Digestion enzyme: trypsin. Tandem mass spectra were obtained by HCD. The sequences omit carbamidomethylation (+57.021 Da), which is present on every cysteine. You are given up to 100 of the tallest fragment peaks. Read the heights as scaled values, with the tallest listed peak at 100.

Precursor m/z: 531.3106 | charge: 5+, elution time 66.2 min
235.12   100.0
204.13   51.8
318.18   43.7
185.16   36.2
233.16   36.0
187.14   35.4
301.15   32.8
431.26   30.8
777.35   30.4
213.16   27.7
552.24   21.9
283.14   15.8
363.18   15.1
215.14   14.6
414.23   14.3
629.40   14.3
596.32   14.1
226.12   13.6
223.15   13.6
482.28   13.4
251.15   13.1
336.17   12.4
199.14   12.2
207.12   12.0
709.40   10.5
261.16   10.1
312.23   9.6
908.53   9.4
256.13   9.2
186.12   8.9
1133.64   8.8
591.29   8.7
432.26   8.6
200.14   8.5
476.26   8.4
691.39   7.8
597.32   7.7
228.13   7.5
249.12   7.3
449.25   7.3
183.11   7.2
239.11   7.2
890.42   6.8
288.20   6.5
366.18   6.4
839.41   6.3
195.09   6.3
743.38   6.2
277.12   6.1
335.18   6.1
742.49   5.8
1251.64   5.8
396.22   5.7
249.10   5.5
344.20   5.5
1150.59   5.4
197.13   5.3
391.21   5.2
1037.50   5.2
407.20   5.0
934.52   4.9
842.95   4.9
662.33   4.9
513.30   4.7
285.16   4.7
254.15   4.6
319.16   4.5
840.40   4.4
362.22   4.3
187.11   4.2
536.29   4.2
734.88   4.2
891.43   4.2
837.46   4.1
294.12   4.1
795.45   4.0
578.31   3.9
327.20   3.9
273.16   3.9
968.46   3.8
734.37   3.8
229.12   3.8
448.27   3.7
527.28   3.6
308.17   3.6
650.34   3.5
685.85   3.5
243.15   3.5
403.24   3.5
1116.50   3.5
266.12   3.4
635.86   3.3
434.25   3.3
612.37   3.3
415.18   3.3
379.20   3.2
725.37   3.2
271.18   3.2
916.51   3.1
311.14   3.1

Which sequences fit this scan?
AKPHTIFLPQHIDADLILVVLNGK
Confidence in the match: 0.99

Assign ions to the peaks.
m/z 204.13: y2 +GK
m/z 318.18: y3 +N
m/z 431.26: y4 +L
m/z 629.40: y6 +VV
m/z 742.49: y7 +L
m/z 200.14: b2 +AK
m/z 434.25: b4 +PH
m/z 795.45: b7 +TIF
m/z 908.53: b8 +L
m/z 1133.64: b10 +PQ
m/z 635.86: b11++ +H
m/z 842.95: b15++
m/z 186.12: y2-H2O
m/z 187.11: y2-NH3
m/z 301.15: y3-NH3
m/z 414.23: y4-NH3
m/z 513.30: y5-NH3
m/z 612.37: y6-NH3
m/z 183.11: b2-NH3
m/z 285.16: int. LNG
m/z 312.23: int. LVV
m/z 327.20: int. VLN
m/z 336.17: int. PHT
m/z 363.18: int. PQH
m/z 366.18: int. HID
m/z 415.18: int. IDAD
m/z 449.25: int. PHTI
m/z 476.26: int. LPQH
m/z 591.29: int. PQHID
m/z 662.33: int. PQHIDA
m/z 709.40: int. PHTIFL
Probable second peptide in the scan: FLTLFENENGHIR [z=3] - b2 261.16, y2 288.20, y4 482.28, y5 596.32, y6 725.37, y7 839.41, y8 968.46